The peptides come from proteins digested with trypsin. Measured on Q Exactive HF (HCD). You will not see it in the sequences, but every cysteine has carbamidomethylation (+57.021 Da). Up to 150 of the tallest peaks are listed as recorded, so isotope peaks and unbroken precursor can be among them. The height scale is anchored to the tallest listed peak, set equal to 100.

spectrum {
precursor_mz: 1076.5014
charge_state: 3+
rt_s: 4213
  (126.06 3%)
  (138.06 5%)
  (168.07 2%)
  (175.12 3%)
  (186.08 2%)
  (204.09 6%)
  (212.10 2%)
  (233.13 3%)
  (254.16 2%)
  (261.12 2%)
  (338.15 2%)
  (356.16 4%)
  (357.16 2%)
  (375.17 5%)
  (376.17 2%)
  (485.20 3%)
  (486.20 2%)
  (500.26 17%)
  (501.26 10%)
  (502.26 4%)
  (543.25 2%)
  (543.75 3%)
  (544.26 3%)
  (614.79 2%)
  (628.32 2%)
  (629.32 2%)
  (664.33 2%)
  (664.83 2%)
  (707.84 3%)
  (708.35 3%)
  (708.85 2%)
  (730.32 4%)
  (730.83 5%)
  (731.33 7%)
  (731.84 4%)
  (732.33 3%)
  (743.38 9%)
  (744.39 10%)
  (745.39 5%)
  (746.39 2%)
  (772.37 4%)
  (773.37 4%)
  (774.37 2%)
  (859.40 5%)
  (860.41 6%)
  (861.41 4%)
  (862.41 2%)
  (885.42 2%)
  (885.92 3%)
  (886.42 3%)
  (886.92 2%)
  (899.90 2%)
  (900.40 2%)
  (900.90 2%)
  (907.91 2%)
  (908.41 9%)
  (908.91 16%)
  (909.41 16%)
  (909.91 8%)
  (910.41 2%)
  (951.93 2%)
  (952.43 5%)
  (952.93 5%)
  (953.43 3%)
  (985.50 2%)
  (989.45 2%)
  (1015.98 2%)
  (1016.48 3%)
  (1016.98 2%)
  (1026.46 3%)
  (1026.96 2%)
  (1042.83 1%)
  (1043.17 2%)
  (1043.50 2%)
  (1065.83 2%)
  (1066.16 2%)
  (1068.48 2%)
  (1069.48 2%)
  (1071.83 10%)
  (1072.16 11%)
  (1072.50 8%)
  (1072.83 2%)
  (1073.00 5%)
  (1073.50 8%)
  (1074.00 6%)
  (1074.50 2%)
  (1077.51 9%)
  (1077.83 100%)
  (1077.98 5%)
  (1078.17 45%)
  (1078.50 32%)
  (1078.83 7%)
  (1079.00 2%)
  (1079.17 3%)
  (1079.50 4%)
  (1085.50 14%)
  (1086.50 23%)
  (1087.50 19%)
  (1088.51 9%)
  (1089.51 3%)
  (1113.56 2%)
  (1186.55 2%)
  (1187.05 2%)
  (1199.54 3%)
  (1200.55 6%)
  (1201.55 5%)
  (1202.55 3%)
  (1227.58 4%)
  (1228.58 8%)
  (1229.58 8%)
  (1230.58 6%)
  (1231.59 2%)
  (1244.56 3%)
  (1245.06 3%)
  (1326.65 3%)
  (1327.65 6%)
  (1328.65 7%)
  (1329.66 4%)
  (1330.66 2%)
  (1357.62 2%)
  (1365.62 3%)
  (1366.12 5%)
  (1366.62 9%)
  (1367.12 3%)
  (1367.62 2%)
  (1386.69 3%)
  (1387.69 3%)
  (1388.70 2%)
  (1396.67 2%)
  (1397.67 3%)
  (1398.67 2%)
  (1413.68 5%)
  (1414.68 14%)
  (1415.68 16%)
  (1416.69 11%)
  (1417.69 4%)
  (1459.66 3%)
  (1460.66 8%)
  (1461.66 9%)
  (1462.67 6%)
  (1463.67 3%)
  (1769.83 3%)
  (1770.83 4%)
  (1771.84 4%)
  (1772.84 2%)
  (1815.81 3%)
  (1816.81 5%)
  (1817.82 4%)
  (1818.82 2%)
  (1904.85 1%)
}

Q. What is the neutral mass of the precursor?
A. Result 3226.482 Da; calc: (m/z − 1.00728) × 3.

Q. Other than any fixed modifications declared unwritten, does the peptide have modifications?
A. No, none.

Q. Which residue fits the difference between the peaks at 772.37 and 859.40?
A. It works out to 87.03, which fits serine (S) (residue mass 87.03).

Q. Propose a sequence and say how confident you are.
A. RPPYTQPGSQDVSPGGGSPYNPESGSQPNNR (prob. 0.99)

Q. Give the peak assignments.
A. 175.12 y1 | 212.10 PGG internal | 254.16 b2 | 356.16 PGGGS internal | 357.16 PGGGS internal iso1 | 375.17 PYN internal | 376.17 PYN internal iso1 | 485.20 PGSQD internal | 486.20 PGSQD internal iso1 | 500.26 y4 | 501.26 y4 iso1 | 502.26 y4 iso2 | 543.25 y10++ | 628.32 y5 | 629.32 y5 iso1 | 743.38 b6 | 772.37 y7 | 773.37 y7 iso1 | 774.37 y7 iso2 | 859.40 y8 | 907.91 y18++ | 1068.48 y10-NH3 | 1085.50 y10 | 1199.54 y11 | 1227.58 b11 | 1326.65 b12 | 1413.68 b13 | 1459.66 y13 | 1461.66 b29-NH3++

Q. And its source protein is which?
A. Hemolin (A0A8R2R804), residues 912 to 942; it is shared, with other genes numbering 9.

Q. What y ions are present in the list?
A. y1, y4, y5, y7, y8, y10, y11, y13 and y18.

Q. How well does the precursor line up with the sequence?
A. theoretical_mz=1076.4961; error=+4.9 ppm.

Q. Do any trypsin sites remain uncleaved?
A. Missed cleavages: none.